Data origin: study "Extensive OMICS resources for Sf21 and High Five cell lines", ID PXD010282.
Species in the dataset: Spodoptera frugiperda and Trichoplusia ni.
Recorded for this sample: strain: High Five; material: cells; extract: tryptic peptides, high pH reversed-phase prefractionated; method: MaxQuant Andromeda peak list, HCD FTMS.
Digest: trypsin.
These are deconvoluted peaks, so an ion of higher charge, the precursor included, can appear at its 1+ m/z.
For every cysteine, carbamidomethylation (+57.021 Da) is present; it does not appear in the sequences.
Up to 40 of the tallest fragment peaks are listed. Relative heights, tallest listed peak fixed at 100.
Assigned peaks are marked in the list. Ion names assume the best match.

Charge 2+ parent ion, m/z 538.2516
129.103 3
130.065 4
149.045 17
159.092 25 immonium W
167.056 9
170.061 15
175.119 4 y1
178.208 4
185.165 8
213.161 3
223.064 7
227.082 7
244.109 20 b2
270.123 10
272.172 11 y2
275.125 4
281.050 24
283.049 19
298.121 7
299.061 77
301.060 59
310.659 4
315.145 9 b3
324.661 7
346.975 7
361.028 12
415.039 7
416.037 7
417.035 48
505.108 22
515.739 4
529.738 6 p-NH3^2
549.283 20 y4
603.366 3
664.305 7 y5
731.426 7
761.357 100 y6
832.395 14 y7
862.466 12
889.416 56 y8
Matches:
1. WGAPDNYPR (99%)
Modified residues: none | Theoretical neutral mass: 1074.4883 Da | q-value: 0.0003 | Precursor neutral mass: 1074.489 Da